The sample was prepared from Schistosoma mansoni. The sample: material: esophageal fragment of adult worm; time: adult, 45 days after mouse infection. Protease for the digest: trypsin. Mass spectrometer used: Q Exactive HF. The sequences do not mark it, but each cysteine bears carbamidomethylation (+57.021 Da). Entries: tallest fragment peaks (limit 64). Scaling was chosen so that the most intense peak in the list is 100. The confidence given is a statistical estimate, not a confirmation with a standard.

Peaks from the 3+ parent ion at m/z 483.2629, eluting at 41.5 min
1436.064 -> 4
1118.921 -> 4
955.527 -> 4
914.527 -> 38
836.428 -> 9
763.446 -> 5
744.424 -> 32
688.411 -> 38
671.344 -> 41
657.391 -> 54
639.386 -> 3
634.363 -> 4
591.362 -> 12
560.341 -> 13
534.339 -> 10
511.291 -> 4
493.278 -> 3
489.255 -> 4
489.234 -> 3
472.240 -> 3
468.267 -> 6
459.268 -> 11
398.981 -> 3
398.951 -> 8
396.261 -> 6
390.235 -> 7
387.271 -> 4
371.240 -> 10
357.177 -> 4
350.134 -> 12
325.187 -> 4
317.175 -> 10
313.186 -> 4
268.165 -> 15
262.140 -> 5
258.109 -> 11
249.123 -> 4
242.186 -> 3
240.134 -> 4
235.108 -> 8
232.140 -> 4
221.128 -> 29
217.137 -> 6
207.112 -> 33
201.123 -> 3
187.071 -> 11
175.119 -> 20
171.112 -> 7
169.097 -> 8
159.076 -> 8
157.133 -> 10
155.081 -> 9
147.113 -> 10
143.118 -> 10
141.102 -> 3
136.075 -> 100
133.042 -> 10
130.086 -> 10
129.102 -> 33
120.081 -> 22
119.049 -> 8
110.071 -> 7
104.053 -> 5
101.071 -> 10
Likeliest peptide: YADAIGLSPGLKDK - very strong, 99%
Theoretical neutral mass: 1446.7718 Da | Share of listed intensity explained: 55% | Cleavages seen: 9 of 13 | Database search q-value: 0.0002 | Species: Schistosoma mansoni
Interpreted peaks:
136.075 → imm Y
657.391 → y6
914.527 → y9
207.112 → a2
129.102 → y1-H2O
744.424 → y7
268.165 → PGL internal
560.341 → y5
350.134 → b3
258.109 → ADA internal
187.071 → AD internal
147.113 → y1
130.086 → y1-NH3
143.118 → IG-CO internal
155.081 → PG internal
159.076 → AD-CO internal
235.108 → b2
390.235 → y3
171.112 → IG internal
396.261 → PGLK internal
262.140 → y2
357.177 → DAIG internal
639.386 → y6-H2O
201.123 → LS internal
242.186 → LK internal